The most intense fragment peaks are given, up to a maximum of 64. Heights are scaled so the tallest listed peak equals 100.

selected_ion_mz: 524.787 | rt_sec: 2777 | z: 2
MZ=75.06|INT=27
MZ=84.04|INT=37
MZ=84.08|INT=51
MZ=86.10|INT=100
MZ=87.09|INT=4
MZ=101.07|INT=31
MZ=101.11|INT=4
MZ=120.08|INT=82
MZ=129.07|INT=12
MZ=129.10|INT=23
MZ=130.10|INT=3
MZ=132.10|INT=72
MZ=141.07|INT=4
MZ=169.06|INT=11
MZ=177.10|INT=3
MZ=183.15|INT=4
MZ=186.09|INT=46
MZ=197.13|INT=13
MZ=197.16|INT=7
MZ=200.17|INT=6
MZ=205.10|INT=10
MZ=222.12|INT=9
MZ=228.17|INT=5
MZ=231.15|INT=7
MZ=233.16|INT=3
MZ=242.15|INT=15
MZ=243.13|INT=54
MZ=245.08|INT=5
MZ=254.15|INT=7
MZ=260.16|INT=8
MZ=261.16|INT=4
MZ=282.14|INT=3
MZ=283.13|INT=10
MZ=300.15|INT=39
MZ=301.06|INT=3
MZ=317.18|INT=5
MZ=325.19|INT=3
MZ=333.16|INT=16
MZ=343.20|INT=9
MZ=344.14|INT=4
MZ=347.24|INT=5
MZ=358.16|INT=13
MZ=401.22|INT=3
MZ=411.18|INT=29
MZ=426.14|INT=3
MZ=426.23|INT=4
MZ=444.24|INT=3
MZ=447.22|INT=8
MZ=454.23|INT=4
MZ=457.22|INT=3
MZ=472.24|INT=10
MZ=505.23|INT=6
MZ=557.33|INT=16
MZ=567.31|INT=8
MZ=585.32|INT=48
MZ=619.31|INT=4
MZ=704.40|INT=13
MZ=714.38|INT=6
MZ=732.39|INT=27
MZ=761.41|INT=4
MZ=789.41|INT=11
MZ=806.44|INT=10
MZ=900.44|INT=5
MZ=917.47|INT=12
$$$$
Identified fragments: 132.10 (y1 +L), 260.16 (y2 +Q), 317.18 (y3 +G), 228.17 (b2 +KV), 343.20 (b3 +D), 472.24 (b4 +E), 585.32 (b5 +I), 732.39 (b6 +F), 789.41 (b7 +G), 917.47 (b8 +Q), 242.15 (y2-H2O), 243.13 (y2-NH3), 300.15 (y3-NH3), 447.22 (y4-NH3), 325.19 (b3-H2O), 454.23 (b4-H2O), 567.31 (b5-H2O), 714.38 (b6-H2O), 900.44 (b8-NH3), 101.11 (a1), 200.17 (a2), 444.24 (a4), 557.33 (a5), 704.40 (a6), 761.41 (a7), 177.10 (FG-CO internal), 186.09 (GQ internal), 205.10 (FG internal), 233.16 (IF-CO internal), 245.08 (DE internal), 261.16 (IF internal), 333.16 (FGQ internal), 344.14 (VDE internal), 358.16 (DEI internal), 505.23 (DEIF internal), 84.04 (imm. E-H2O), 84.08 (imm. K-NH3), 86.10 (imm. L/I), 101.07 (imm. Q), 120.08 (imm. F)
Sequence: KVDEIFGQL
Reliability: confident
Modified residues: none
Monoisotopic mass: 1047.5601 Da
Bonds covered: 7 of 8

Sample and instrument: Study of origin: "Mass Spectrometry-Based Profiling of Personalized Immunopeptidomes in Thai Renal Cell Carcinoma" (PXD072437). This one is from Homo sapiens. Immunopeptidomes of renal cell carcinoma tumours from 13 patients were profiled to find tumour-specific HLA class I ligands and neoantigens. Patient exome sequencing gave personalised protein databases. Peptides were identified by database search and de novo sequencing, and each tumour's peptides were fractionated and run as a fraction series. The sample: material: kidney tumour tissue; clinical group: renal cell carcinoma; extract: HLA class I immunopeptides (W6/32 immunoprecipitation); fraction: 6. The spectra come from peptides that were not subjected to protease digestion. Instrument used: Q Exactive HF.